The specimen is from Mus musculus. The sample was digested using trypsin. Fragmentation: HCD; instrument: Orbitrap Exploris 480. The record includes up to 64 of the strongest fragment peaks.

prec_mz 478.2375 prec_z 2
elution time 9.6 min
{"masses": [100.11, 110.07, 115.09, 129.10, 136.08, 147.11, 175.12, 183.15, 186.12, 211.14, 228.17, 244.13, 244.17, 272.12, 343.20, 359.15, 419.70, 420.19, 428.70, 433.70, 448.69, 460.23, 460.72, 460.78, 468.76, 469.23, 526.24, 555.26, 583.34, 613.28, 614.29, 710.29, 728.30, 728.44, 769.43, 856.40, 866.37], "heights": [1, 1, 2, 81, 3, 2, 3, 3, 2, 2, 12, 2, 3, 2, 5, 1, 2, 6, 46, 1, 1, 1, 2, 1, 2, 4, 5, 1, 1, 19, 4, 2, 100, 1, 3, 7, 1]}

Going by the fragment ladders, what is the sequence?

With a charge of 2+, the precursor at m/z 478.2375 amounts to 954.460 Da as a neutral molecule.

y series (read from the C-terminus; start 19.018, water plus a proton):
y1 175.12: +156.10 = R
y ion 526.24: +351.12 = a gap, not read here
y ion 613.28: +87.04 = S
y ion 728.30: +115.02 = D
y ion 856.40: +128.10 = K
Last y -> MH+ (whole peptide): 99.07 = V

b ions, from the N-terminus, starting at a proton (1.007):
b2 228.17: +227.16 = a gap consistent with K + V
b3 343.20: +115.03 = D

Putting the steps together: VKDS{351.12}R. This is not a full sequence.

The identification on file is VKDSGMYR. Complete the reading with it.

GMY accounts for the 351.12 gap (calc. 351.125).
The peptide's calculated mass is 954.459 Da.

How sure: near certain
Annotation: 175.12: y1 | 526.24: y4 | 613.28: y5 | 728.30: y6 | 856.40: y7 | 428.70: y7^2 | 228.17: b2 | 343.20: b3 | 244.13: b5^2 | 710.29: y6-18 | 419.70: y7-18^2 | 420.19: y7-17^2 | 211.14: b2-17 | 136.08: immonium Y